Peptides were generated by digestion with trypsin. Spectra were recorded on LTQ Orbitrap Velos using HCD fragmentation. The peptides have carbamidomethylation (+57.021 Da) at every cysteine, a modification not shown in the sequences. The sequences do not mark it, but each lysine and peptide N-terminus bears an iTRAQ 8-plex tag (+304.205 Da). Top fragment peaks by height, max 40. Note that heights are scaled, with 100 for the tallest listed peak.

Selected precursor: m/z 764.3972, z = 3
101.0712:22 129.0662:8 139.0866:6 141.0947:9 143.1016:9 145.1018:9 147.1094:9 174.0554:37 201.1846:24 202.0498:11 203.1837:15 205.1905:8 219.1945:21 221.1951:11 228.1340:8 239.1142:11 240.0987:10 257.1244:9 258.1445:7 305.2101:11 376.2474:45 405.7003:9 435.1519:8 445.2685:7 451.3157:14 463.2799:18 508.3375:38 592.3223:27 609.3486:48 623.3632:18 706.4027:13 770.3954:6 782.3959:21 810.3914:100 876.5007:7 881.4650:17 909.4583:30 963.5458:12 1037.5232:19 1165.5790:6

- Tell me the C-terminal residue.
  K (lysine).

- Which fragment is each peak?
  451.3157 is y1 +K, 508.3375 is y2 +G, 623.3632 is y3 +D, 770.3954 is y4 +M[Oxidation], 376.2474 is b1 +A, 463.2799 is b2 +S, 592.3223 is b3 +E, 810.3914 is b4 +W[Dioxidation], 909.4583 is b5 +V, 1037.5232 is b6 +Q, 1165.5790 is b7 +Q, 706.4027 is y4-CH4SO, 876.5007 is y6-CH4SO, 963.5458 is y7-CH4SO, 445.2685 is b2-H2O, 782.3959 is a4, 881.4650 is a5, 228.1340 is VQ internal, 257.1244 is QQ internal, 258.1445 is SGL internal, 435.1519 is SEW[Dioxidation] internal, 101.0712 is imm(Q), 305.2101 is whole tag

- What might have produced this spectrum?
  ASEW[Dioxidation]VQQVSGLM[Oxidation]DGK
Assignment confidence: 90%

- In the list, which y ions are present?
  y1, y2, y3 and y4.

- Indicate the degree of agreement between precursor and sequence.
  The calculated m/z comes out at 764.3981, for an error of -1.2 ppm.

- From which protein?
  Alanine--tRNA ligase, cytoplasmic (Aars1, P50475, Rattus norvegicus), residues 916 to 930.